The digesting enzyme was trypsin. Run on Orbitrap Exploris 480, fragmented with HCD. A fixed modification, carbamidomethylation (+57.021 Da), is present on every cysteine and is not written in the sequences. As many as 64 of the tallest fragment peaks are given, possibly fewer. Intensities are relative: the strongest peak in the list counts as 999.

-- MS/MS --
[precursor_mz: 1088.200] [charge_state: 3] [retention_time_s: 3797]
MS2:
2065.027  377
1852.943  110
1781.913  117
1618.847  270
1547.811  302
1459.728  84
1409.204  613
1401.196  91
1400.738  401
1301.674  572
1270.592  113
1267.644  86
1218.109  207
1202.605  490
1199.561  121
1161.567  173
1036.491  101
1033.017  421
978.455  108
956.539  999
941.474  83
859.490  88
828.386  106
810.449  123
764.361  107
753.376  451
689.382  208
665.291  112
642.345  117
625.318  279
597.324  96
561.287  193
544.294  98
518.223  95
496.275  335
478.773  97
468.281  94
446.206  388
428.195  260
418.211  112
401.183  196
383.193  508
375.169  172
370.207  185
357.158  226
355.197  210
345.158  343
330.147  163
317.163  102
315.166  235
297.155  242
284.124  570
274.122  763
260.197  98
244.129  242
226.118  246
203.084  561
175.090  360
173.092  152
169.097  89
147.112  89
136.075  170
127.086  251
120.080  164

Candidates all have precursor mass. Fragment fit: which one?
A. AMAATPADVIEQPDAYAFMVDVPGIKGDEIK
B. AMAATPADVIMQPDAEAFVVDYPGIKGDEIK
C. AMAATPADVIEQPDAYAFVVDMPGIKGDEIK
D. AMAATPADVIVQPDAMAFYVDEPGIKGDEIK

C

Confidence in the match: confident, 99%
Peak identities:
  147.112 y1 +K
  260.197 y2 +I
  561.287 y5 +GDE
  689.382 y6 +K
  859.490 y8 +GI
  956.539 y9 +P
  478.773 y9²⁺
  544.294 y10²⁺ +M
  1202.605 y11 +D
  1301.674 y12 +V
  1400.738 y13 +V
  1547.811 y14 +F
  1618.847 y15 +A
  1781.913 y16 +Y
  1852.943 y17 +A
  2065.027 y19 +PD
  1033.017 y19²⁺
  1161.567 y21²⁺ +EQ
  1218.109 y22²⁺ +I
  1267.644 y23²⁺ +V
  1409.204 y26²⁺ +PAD
  1459.728 y27²⁺ +T
  203.084 b2 +AM
  274.122 b3 +A
  345.158 b4 +A
  446.206 b5 +T
  828.386 b9
  941.474 b10 +I
  428.195 b5-H2O
  175.090 a2
  317.163 a4
  418.211 a5
  169.097 int PA
  173.092 int AT
  226.118 int QP
  244.129 int AAT
  284.124 int PAD
  375.169 int MAAT
  383.193 int PADV
  496.275 int PADVI
  518.223 int PDAYA
  625.318 int PADVIE
  665.291 int PDAYAF
  120.080 imm. F
  136.075 imm. Y